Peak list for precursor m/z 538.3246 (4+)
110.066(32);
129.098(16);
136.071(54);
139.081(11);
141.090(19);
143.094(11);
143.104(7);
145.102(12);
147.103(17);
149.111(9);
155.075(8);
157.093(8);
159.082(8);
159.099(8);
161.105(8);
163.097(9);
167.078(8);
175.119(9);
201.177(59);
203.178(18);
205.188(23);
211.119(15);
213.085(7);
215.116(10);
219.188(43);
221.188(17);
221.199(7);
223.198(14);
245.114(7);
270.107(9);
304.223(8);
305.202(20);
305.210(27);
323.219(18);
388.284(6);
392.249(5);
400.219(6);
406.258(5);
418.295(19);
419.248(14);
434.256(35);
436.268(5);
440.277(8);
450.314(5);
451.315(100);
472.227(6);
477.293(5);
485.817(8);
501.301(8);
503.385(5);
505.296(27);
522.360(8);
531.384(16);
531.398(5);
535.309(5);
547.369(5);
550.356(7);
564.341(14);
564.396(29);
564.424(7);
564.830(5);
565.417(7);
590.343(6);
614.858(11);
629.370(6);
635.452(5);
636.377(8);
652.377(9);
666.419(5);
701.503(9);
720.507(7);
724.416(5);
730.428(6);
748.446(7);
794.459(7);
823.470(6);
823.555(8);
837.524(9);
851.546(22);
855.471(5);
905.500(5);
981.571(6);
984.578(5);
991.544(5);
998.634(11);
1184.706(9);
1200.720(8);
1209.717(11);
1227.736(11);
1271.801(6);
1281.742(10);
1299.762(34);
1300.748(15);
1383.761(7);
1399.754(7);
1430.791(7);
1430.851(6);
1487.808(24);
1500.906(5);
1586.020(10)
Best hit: (+304.21)-NK(+304.21)FETAMGVLK(+304.21), probability 0.99
Mods: an iTRAQ 8-plex tag on the N-terminus, an iTRAQ 8-plex tag on K2 and an iTRAQ 8-plex tag on K11
Molecular formula: C76[13C]21H164N23[15N]3O25S
Theoretical neutral mass: 2149.2697 Da
Precursor error: -0.2 ppm
Explained intensity: 25%
Cleavages seen: 10 of 10
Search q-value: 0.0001
Source protein: ATP synthase 24 kDa subunit, mitochondrial (Ahy_A03g011981, A0A445DS79)
Protein positions: 57-67
Identified fragments:
y1	451.315
b6	1299.762
y2	564.396
intact tag	305.210
b8	1487.808
b2	851.546
b1	419.248
b4^2	564.341
b5^2	614.858
b3	998.634
b6-H2O	1281.742
a2	823.555
b7	1430.791
y2-NH3	547.369

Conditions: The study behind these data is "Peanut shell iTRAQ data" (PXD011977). Sample source (organism): Arachis hypogaea. Sample conditions: run type: fraction series; material: shell; extract: high-pH reversed-phase peptide fraction; itraq channels: mixed treatment conditions. Protease: trypsin. The mass spectrometer was TripleTOF 5600.